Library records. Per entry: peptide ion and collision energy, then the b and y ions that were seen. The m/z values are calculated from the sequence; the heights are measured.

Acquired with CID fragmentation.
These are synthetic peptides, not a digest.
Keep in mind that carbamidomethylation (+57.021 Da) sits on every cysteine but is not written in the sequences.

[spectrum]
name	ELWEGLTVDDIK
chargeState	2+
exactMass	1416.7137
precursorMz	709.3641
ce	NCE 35
243.134 ... 38 <b2>
260.197 ... 77 <y2>
345.687 ... 3 <y6 2+>
375.224 ... 66 <y3>
402.229 ... 2 <y7 2+>
429.213 ... 74 <b3>
430.740 ... 16 <y8 2+>
490.251 ... 331 <y4>
495.261 ... 8 <y9 2+>
558.256 ... 157 <b4>
589.319 ... 313 <y5>
615.277 ... 52 <b5>
644.843 ... 18 <y11 2+>
690.367 ... 974 <y6>
728.361 ... 146 <b6>
803.451 ... 190 <y7>
829.409 ... 62 <b7>
860.472 ... 999 <y8>
928.477 ... 45 <b8>
989.515 ... 455 <y9>
1043.504 ... 34 <b9>
1158.531 ... 63 <b10>
1175.594 ... 243 <y10>
1271.615 ... 51 <b11>
1288.678 ... 3 <y11>

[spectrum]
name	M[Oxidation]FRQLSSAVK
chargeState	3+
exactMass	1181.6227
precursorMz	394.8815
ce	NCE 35
147.113 ... 80 <y1>
159.113 ... 9 <y3 2+>
202.629 ... 21 <y4 2+>
226.110 ... 21 <b3 2+>
246.145 ... 117 <y5 2+>
246.181 ... 117 <y2>
290.139 ... 239 <b4 2+>
295.111 ... 47 <b2>
302.687 ... 42 <y6 2+>
317.218 ... 103 <y3>
346.681 ... 579 <b5 2+>
366.716 ... 18 <y7 2+>
390.197 ... 1 <b6 2+>
404.250 ... 484 <y4>
433.713 ... 24 <b7 2+>
444.767 ... 269 <y8 2+>
451.212 ... 44 <b3>
469.232 ... 47 <b8 2+>
491.282 ... 999 <y5>
518.301 ... 228 <y9 2+>
518.766 ... 216 <b9 2+>
579.271 ... 196 <b4>
604.366 ... 119 <y6>
692.355 ... 63 <b5>
732.425 ... 9 <y7>
779.387 ... 13 <b6>
866.419 ... 2 <b7>
888.526 ... 1 <y8>
937.456 ... 22 <b8>

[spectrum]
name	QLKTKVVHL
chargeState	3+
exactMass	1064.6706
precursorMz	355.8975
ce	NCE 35
132.102 ... 278 <y1>
234.152 ... 41 <y4 2+>
236.150 ... 18 <b4 2+>
242.150 ... 86 <b2>
269.161 ... 56 <y2>
298.200 ... 69 <y5 2+>
300.197 ... 28 <b5 2+>
349.732 ... 999 <b6 2+>
368.229 ... 23 <y3>
370.245 ... 14 <b3>
399.266 ... 10 <b7 2+>
412.771 ... 40 <y7 2+>
467.298 ... 757 <y4>
467.795 ... 949 <b8 2+>
471.293 ... 20 <b4>
595.393 ... 10 <y5>
599.388 ... 87 <b5>
696.440 ... 1 <y6>
797.524 ... 1 <b7>

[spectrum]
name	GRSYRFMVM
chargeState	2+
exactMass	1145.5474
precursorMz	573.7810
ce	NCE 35
214.130 ... 117 <b2>
249.127 ... 210 <y2>
301.162 ... 51 <b3>
310.667 ... 408 <b5 2+>
342.172 ... 11 <y5 2+>
380.167 ... 48 <y3>
384.201 ... 131 <b6 2+>
449.721 ... 663 <b7 2+>
464.225 ... 123 <b4>
467.220 ... 51 <y7 2+>
499.255 ... 999 <b8 2+>
527.236 ... 53 <y4>
545.270 ... 400 <y8 2+>
620.326 ... 93 <b5>
683.337 ... 83 <y5>
767.395 ... 24 <b6>
846.400 ... 226 <y6>
898.435 ... 64 <b7>
933.432 ... 617 <y7>
997.504 ... 27 <b8>
1089.533 ... 2 <y8>

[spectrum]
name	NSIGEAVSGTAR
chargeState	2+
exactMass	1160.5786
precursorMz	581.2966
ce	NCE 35
175.119 ... 17 <y1>
202.082 ... 62 <b2>
246.156 ... 35 <y2>
315.166 ... 329 <b3>
331.185 ... 1 <y7 2+>
347.204 ... 59 <y3>
372.188 ... 54 <b4>
395.706 ... 6 <y8 2+>
404.225 ... 417 <y4>
424.217 ... 7 <y9 2+>
480.759 ... 239 <y10 2+>
491.257 ... 568 <y5>
501.230 ... 102 <b5>
524.275 ... 51 <y11 2+>
572.267 ... 459 <b6>
590.326 ... 315 <y6>
661.363 ... 325 <y7>
671.336 ... 148 <b7>
758.368 ... 151 <b8>
790.405 ... 130 <y8>
815.389 ... 17 <b9>
847.427 ... 999 <y9>
916.437 ... 25 <b10>
960.511 ... 172 <y10>
987.474 ... 14 <b11>
1047.543 ... 1 <y11>

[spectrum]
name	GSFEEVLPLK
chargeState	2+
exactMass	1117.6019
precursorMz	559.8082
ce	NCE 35
260.197 ... 19 <y2>
285.205 ... 1 <y5 2+>
292.129 ... 19 <b3>
349.726 ... 2 <y6 2+>
357.250 ... 999 <y3>
414.247 ... 8 <y7 2+>
421.172 ... 108 <b4>
470.334 ... 538 <y4>
487.781 ... 437 <y8 2+>
531.297 ... 26 <y9 2+>
569.402 ... 190 <y5>
649.283 ... 277 <b6>
698.445 ... 314 <y6>
762.367 ... 707 <b7>
827.487 ... 302 <y7>
859.420 ... 20 <b8>
972.504 ... 87 <b9>
974.556 ... 41 <y8>

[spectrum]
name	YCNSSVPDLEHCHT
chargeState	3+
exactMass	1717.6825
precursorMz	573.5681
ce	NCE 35
209.081 ... 1 <y3 2+>
257.124 ... 3 <y2>
277.611 ... 8 <y4 2+>
324.101 ... 194 <b2>
342.132 ... 4 <y5 2+>
398.674 ... 34 <y6 2+>
417.155 ... 19 <y3>
438.144 ... 19 <b3>
456.187 ... 5 <y7 2+>
504.714 ... 297 <y8 2+>
525.176 ... 34 <b4>
554.214 ... 85 <y4>
554.248 ... 85 <y9 2+>
597.764 ... 108 <y10 2+>
612.208 ... 9 <b5>
641.280 ... 199 <y11 2+>
651.775 ... 9 <b11 2+>
683.257 ... 23 <y5>
698.302 ... 999 <y12 2+>
711.277 ... 27 <b6>
731.790 ... 5 <b12 2+>
778.317 ... 170 <y13 2+>
796.341 ... 21 <y6>
800.319 ... 37 <b13 2+>
808.329 ... 1 <b7>
911.368 ... 11 <y7>
923.356 ... 10 <b8>
1008.420 ... 158 <y8>
1036.440 ... 1 <b9>
1107.489 ... 7 <y9>
1165.483 ... 2 <b10>
1194.521 ... 2 <y10>
1281.553 ... 1 <y11>
1395.596 ... 1 <y12>

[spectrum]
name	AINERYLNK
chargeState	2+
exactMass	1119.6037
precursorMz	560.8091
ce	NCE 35
185.128 ... 102 <b2>
261.156 ... 299 <y2>
269.155 ... 4 <y4 2+>
292.661 ... 1 <b5 2+>
299.171 ... 52 <b3>
347.206 ... 22 <y5 2+>
374.193 ... 76 <b6 2+>
374.240 ... 76 <y3>
428.214 ... 56 <b4>
468.749 ... 792 <y7 2+>
487.756 ... 26 <b8 2+>
525.291 ... 255 <y8 2+>
537.303 ... 157 <y4>
584.315 ... 187 <b5>
693.404 ... 350 <y5>
747.378 ... 198 <b6>
822.447 ... 135 <y6>
860.462 ... 999 <b7>
936.490 ... 639 <y7>
974.505 ... 770 <b8>
1049.574 ... 1 <y8>

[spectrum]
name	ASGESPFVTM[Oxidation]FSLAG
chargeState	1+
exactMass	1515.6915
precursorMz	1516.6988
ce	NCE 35
494.261 ... 5 <y5>
641.296 ... 17 <y6>
676.294 ... 19 <b7>
742.344 ... 70 <y7>
775.362 ... 131 <b8>
841.412 ... 29 <y8>
876.410 ... 96 <b9>
1023.445 ... 107 <b10>
1085.534 ... 385 <y10>
1170.514 ... 243 <b11>
1172.566 ... 148 <y11>
1257.546 ... 143 <b12>
1301.608 ... 4 <y12>
1358.630 ... 118 <y13>
1370.630 ... 620 <b13>
1441.667 ... 999 <b14>
1445.662 ... 8 <y14>

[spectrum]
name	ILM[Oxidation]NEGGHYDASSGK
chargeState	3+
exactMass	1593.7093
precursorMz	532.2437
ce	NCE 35
204.134 ... 1 <y2>
225.121 ... 1 <y5 2+>
227.175 ... 51 <b2>
282.635 ... 1 <y6 2+>
291.166 ... 3 <y3>
364.167 ... 3 <y7 2+>
374.211 ... 18 <b3>
378.198 ... 4 <y4>
432.696 ... 13 <y8 2+>
434.703 ... 14 <b8 2+>
449.235 ... 18 <y5>
461.207 ... 11 <y9 2+>
488.254 ... 13 <b4>
489.717 ... 97 <y10 2+>
516.234 ... 9 <b9 2+>
554.239 ... 22 <y11 2+>
564.262 ... 15 <y6>
573.748 ... 9 <b10 2+>
611.260 ... 197 <y12 2+>
617.296 ... 14 <b5>
652.782 ... 65 <b12 2+>
674.318 ... 2 <b6>
684.778 ... 999 <y13 2+>
724.809 ... 3 <b14 2+>
727.326 ... 19 <y7>
731.339 ... 3 <b7>
741.320 ... 290 <y14 2+>
864.385 ... 3 <y8>
868.398 ... 1 <b8>
921.406 ... 5 <y9>
978.428 ... 8 <y10>
1031.462 ... 1 <b9>
1107.470 ... 2 <y11>
1217.526 ... 1 <b11>
1221.513 ... 1 <y12>

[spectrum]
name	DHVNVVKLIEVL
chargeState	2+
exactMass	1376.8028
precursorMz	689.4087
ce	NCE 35
231.170 ... 31 <y2>
253.093 ... 92 <b2>
352.162 ... 93 <b3>
360.213 ... 36 <y3>
396.722 ... 6 <b7 2+>
407.276 ... 1 <y7 2+>
453.264 ... 27 <b8 2+>
466.204 ... 60 <b4>
473.297 ... 15 <y4>
509.806 ... 37 <b9 2+>
563.366 ... 2 <y10 2+>
565.273 ... 215 <b5>
574.327 ... 150 <b10 2+>
586.381 ... 12 <y5>
623.861 ... 999 <b11 2+>
631.895 ... 70 <y11 2+>
664.341 ... 390 <b6>
714.476 ... 75 <y6>
792.436 ... 38 <b7>
813.544 ... 119 <y7>
905.520 ... 57 <b8>
912.613 ... 31 <y8>
1018.604 ... 240 <b9>
1026.656 ... 131 <y9>
1125.724 ... 86 <y10>
1147.647 ... 124 <b10>
1246.715 ... 11 <b11>
1262.783 ... 1 <y11>

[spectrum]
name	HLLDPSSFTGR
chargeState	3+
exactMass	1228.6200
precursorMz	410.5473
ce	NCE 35
126.079 ... 3 <b2 2+>
167.098 ... 14 <y3 2+>
175.119 ... 95 <y1>
232.140 ... 92 <y2>
240.134 ... 10 <b4 2+>
240.632 ... 80 <y4 2+>
251.150 ... 45 <b2>
284.148 ... 190 <y5 2+>
327.664 ... 46 <y6 2+>
332.177 ... 304 <b6 2+>
333.188 ... 321 <y3>
364.234 ... 83 <b3>
376.190 ... 119 <y7 2+>
433.704 ... 24 <y8 2+>
449.227 ... 63 <b8 2+>
479.261 ... 167 <b4>
480.257 ... 358 <y4>
490.246 ... 48 <y9 2+>
499.751 ... 219 <b9 2+>
546.788 ... 12 <y10 2+>
567.289 ... 214 <y5>
576.314 ... 999 <b5>
654.321 ... 7 <y6>
663.346 ... 122 <b6>
750.378 ... 34 <b7>
751.373 ... 14 <y7>
866.400 ... 1 <y8>
897.446 ... 2 <b8>

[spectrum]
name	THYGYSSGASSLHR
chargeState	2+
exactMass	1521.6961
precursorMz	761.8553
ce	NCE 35
239.114 ... 163 <b2>
312.178 ... 37 <y2>
364.196 ... 3 <y7 2+>
398.667 ... 3 <b7 2+>
402.177 ... 196 <b3>
425.262 ... 23 <y3>
427.177 ... 6 <b8 2+>
459.199 ... 49 <b4>
462.696 ... 4 <b9 2+>
506.212 ... 6 <b10 2+>
512.294 ... 38 <y4>
532.760 ... 6 <y10 2+>
561.270 ... 41 <y11 2+>
599.326 ... 111 <y5>
606.270 ... 7 <b12 2+>
622.262 ... 180 <b5>
642.802 ... 256 <y12 2+>
670.363 ... 67 <y6>
674.799 ... 25 <b13 2+>
709.294 ... 83 <b6>
711.331 ... 167 <y13 2+>
727.385 ... 225 <y7>
796.326 ... 71 <b7>
814.417 ... 256 <y8>
853.348 ... 25 <b8>
901.449 ... 473 <y9>
924.385 ... 108 <b9>
1011.417 ... 41 <b10>
1064.512 ... 146 <y10>
1098.449 ... 11 <b11>
1121.533 ... 643 <y11>
1211.533 ... 28 <b12>
1284.597 ... 999 <y12>
1348.592 ... 78 <b13>